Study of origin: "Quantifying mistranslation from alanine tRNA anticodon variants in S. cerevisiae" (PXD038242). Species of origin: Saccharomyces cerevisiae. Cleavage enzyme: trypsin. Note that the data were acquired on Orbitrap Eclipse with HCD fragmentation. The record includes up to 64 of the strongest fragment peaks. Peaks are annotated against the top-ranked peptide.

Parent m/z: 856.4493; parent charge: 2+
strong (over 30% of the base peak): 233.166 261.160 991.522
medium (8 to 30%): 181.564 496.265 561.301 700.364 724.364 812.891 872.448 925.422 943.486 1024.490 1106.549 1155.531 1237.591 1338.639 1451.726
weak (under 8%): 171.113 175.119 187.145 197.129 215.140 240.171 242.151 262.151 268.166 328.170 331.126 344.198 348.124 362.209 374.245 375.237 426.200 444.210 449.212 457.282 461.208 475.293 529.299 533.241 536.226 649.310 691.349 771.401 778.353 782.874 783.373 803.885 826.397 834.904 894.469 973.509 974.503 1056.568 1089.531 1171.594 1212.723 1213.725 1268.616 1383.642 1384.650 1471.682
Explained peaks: [(175.119, "y(1)"), (262.151, "y(2)"), (375.237, "y(3)"), (561.301, "y(5)"), (724.364, "y(6)"), (894.469, "y(7)"), (991.522, "y(8)"), (496.265, "y(8)^2"), (1106.549, "y(9)"), (1237.591, "y(10)"), (1338.639, "y(11)"), (1451.726, "y(12)"), (261.160, "b(2)"), (374.245, "b(3)"), (475.293, "b(4)"), (973.509, "y(8)-18"), (974.503, "y(8)-17"), (1089.531, "y(9)-17"), (457.282, "b(4)-18"), (233.166, "a(2)"), (187.145, "internal LT-28"), (197.129, "internal LT-18"), (215.140, "internal LT"), (240.171, "internal PK(+42.01)-28"), (268.166, "internal PK(+42.01)"), (344.198, "internal FLT-18"), (348.124, "internal TMD"), (362.209, "internal FLT"), (461.208, "internal LTMD")]
ID: LFLTMDPK(+42.01)YGELSR (90%)
Modified residues: acetylation on K8; Formula: C78H122N18O23S; Monoisotopic mass: 1710.8651 Da; Mass error: +11.1 ppm; Cleavages seen: 11 of 13; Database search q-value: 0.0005; Measured neutral mass: 1710.884 Da
Likely interfering peptide: LGASDIMVFEISNC(+57.02)R (2+), giving b(2) 171.113, b(3) 242.151, b(5) 444.210, y(4) 536.226, y(5) 649.310, y(6) 778.353, y(7) 925.422, y(8) 1024.490, y(9) 1155.531, y(10) 1268.616, y(11) 1383.642